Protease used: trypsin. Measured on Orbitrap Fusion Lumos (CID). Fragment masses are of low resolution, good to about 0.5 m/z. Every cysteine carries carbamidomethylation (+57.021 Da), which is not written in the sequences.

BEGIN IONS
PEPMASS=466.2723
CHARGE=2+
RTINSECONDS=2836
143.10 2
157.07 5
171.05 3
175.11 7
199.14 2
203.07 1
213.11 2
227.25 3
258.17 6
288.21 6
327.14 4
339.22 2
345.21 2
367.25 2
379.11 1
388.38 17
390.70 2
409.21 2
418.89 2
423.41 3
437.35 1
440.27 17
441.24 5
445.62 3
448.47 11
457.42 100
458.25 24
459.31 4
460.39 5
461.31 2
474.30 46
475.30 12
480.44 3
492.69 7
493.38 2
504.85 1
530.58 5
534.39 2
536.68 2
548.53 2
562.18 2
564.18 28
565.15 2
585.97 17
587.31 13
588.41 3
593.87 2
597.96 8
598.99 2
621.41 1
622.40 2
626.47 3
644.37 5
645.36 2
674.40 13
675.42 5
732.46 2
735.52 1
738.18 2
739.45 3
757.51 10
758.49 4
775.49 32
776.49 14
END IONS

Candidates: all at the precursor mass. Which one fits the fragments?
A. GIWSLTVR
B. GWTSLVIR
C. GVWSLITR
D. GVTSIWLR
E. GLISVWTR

GVTSIWLR (D).

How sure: almost certain, 99%
Assigned peaks:
y1: 175.11
y2: 288.21
y3: 474.30
y4: 587.31
y5: 674.40
y6: 775.49
y6++: 388.38
b3: 258.17
b4: 345.21
b6: 644.37
b7: 757.51
b4-H2O: 327.14
b5-H2O: 440.27
b7-H2O: 739.45
precursor-H2O++: 457.42
b5-H2O 13C: 441.24
y3 13C: 475.30
y4 13C: 588.41
b6 13C: 645.36
y5 13C: 675.42
y6 13C: 776.49